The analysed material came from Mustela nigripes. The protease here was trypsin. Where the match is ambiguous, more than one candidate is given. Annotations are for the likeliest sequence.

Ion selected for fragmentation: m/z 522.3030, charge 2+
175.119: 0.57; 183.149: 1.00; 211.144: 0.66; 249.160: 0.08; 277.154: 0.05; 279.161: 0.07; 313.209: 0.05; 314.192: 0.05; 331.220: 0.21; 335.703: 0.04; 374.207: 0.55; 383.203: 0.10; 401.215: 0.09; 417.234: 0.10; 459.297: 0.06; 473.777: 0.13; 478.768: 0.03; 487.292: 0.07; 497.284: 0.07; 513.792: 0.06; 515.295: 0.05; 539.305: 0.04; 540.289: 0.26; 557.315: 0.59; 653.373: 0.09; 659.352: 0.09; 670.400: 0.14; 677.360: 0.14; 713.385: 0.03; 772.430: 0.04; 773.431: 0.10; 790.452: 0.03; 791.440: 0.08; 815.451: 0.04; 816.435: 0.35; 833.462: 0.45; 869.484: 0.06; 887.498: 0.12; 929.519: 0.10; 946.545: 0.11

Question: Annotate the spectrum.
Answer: 175.119 [y1], 183.149 [a2], 211.144 [b2], 249.160 [internal IY-CO], 277.154 [internal IY], 279.161 [y4^2+], 313.209 [y2-H2O], 314.192 [y2-NH3], 331.220 [y2], 335.703 [y5^2+], 374.207 [b3], 383.203 [internal PER], 417.234 [y6^2+], 459.297 [a4], 473.777 [y7^2+], 487.292 [b4], 513.792 [p-NH3^2+], 539.305 [y4-H2O], 540.289 [y4-NH3], 557.315 [y4], 653.373 [y5-NH3], 670.400 [y5], 713.385 [b6], 815.451 [y6-H2O], 816.435 [y6-NH3], 833.462 [y6], 869.484 [b7], 929.519 [y7-NH3], 946.545 [y7]

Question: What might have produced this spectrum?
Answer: PIYIPERR
Estimated probability: 0.99

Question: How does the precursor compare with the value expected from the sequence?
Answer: Calculated m/z 522.3035 implies an error of -0.9 ppm.

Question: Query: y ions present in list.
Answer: y1, y2, y4, y5, y6 and y7.